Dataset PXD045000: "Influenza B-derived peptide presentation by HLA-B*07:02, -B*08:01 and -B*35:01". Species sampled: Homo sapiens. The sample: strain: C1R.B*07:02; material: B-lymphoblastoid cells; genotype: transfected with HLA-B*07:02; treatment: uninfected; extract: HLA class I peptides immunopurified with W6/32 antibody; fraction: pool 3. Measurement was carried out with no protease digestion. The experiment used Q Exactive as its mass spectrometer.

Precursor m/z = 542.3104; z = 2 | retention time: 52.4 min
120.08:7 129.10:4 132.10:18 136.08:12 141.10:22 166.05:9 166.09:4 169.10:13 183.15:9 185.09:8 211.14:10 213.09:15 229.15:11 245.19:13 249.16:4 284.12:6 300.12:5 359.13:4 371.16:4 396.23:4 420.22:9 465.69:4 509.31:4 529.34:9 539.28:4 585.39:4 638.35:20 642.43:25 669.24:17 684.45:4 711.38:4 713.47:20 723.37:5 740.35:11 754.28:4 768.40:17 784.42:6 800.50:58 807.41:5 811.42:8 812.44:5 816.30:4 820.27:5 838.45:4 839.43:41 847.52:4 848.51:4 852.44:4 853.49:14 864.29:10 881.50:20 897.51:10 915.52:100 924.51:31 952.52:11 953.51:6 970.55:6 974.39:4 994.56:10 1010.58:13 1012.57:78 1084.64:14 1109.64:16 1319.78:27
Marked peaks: 915.52 -> y8, 1012.57 -> y9, 800.50 -> y7, 642.43 -> y5, 141.10 -> a2, 713.47 -> y6, 132.10 -> y1, 213.09 -> PD internal, 245.19 -> y2, 169.10 -> b2, 952.52 -> b9, 994.56 -> y9-H2O, 897.51 -> y8-H2O, 420.22 -> b8^2, 529.34 -> y4, 185.09 -> PD-CO internal, 284.12 -> b3, 300.12 -> PDS internal, 371.16 -> b4, 711.38 -> b7
Possible peptides:
1. APDSALRQLL (very strong, 99%)
PTMs: none
Precursor mass error: -2.0 ppm
Share of listed intensity explained: 51%
Backbone bonds with an ion: 9 of 9
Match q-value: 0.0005
Taxon: Homo sapiens
Measured neutral mass: 1082.606 Da